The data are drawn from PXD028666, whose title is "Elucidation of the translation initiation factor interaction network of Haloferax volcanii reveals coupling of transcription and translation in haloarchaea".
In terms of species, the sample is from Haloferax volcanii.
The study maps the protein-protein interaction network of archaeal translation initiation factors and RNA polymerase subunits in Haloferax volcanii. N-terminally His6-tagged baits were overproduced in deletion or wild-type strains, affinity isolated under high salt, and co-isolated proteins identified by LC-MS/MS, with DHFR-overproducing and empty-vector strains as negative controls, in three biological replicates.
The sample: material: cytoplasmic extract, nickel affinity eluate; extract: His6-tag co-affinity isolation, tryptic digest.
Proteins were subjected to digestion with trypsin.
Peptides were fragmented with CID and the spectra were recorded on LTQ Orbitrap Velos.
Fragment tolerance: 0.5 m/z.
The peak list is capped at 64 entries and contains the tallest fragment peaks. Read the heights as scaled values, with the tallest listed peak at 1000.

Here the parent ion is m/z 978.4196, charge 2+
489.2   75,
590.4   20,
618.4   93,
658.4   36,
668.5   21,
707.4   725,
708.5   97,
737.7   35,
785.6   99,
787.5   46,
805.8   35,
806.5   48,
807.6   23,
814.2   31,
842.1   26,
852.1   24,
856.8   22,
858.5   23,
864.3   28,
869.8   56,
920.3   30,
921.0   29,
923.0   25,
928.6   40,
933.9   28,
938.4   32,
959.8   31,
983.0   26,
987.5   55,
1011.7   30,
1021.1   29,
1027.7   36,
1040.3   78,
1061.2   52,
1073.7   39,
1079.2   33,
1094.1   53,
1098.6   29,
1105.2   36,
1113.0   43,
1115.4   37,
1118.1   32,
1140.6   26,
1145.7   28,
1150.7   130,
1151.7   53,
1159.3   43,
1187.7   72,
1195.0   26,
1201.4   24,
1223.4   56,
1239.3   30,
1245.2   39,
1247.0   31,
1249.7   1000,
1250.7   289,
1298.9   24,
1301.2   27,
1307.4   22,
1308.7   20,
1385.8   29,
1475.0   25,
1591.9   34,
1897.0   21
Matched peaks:
y6: 707.4
y7 +V: 806.5
y9 +EY: 1098.6
b5: 658.4
b6 +E: 787.5
b7 +A: 858.5
b8 +E: 987.5
b9 +Y: 1150.7
b10 +V: 1249.7
y6 isotope: 708.5
y7 isotope: 807.6
b10 isotope: 1250.7
Top hit: ARDEWEAEYVPEDFEA
How sure: very strong
PTMs: none
Theoretical neutral mass: 1954.8221 Da
Matched intensity: 56%
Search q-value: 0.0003
From protein: Helix-turn-helix transcriptional regulator (FQA18_07410, A0A558GBW2)
Taxon: Haloferax volcanii
Stretches of unproven order: A1-W5, P11-A16